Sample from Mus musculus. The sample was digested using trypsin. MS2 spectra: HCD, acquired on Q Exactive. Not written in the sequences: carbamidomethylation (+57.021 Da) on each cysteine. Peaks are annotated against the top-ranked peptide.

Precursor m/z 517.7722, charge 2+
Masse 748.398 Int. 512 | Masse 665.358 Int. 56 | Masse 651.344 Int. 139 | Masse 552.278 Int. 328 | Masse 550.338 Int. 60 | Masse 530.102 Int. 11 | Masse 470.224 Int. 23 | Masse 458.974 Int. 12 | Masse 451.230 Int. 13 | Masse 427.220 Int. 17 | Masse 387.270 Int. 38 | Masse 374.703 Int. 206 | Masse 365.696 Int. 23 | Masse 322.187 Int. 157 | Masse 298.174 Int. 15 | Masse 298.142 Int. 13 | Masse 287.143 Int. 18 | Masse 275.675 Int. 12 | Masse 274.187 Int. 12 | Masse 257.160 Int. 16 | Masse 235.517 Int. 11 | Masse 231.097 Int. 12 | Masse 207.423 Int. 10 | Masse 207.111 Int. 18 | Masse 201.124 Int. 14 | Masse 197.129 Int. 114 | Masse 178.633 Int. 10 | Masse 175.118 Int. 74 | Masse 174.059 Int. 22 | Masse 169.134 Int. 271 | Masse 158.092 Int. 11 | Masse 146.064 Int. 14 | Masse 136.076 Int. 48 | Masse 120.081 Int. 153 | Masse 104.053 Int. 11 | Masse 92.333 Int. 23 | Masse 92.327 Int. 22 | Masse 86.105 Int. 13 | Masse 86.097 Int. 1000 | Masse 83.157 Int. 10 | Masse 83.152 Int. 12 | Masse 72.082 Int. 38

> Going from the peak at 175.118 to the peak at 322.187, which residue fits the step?
Observed difference: 147.069. Matching residue: phenylalanine (F). Residue mass: 147.068.

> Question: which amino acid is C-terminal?
Arginine [R].

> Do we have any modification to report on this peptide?
Yes, this peptide carries acetylation on the N-terminus.

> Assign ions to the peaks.
72.08: Imm-V | 86.10: Imm-L/I | 104.05: Imm-M | 120.08: Imm-F | 146.06: a1 | 158.09: y1-NH3 | 169.13: int. PV-CO | 174.06: b1 | 175.12: y1 | 197.13: int. PV | 201.12: int. VT | 231.10: int. TE | 287.14: b2 | 298.17: int. PVT | 322.19: y2 | 365.70: y6-H2O²⁺ | 374.70: y6²⁺ | 427.22: int. PVTE | 451.23: y3 | 552.28: y4 | 651.34: y5 | 748.40: y6

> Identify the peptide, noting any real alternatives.
#1 [Acetyl]-MIPVTEFR, probability 0.99

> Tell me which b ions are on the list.
b1 and b2.

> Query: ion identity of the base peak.
The ion Imm-L/I accounts for m/z 86.097: the immonium ion of leucine or isoleucine.